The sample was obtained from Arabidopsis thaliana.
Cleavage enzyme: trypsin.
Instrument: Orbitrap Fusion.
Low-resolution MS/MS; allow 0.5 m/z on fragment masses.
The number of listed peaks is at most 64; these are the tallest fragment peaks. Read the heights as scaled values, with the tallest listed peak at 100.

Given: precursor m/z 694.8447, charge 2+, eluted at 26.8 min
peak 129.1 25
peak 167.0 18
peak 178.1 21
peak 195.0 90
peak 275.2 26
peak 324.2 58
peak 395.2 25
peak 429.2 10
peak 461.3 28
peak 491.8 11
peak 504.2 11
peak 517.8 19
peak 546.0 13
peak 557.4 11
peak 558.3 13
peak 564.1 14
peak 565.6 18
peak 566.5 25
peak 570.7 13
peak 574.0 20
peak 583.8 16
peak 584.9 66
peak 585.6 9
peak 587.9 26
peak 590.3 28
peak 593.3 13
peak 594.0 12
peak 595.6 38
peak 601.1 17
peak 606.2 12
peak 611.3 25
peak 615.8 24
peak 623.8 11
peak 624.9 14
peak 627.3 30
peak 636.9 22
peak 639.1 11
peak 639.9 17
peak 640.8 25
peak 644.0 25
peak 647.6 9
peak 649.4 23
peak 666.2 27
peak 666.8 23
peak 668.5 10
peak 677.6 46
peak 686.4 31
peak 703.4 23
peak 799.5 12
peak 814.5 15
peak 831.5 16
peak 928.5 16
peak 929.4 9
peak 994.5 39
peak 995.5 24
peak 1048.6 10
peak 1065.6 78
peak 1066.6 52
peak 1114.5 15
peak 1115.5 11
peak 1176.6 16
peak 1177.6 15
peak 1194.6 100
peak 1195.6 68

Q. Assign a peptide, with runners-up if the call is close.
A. GHEAYQLEGEKK (confident)

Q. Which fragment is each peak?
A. 129.1 (y1-H2O+), 195.0 (b2+), 275.2 (y2+), 324.2 (b3+), 395.2 (b4+), 461.3 (y4+), 558.3 (b5+), 590.3 (y5+), 703.4 (y6+), 799.5 (b7+), 814.5 (y7-NH3+), 831.5 (y7+), 928.5 (b8+), 929.4 (b8+ isotope), 994.5 (y8+), 995.5 (y8+ isotope), 1065.6 (y9+), 1066.6 (y9+ isotope), 1114.5 (b10+), 1115.5 (b10+ isotope), 1176.6 (y10-H2O+), 1177.6 (y10-H2O+ isotope), 1194.6 (y10+), 1195.6 (y10+ isotope)

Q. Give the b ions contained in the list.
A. b2, b3, b4, b5, b7, b8 and b10.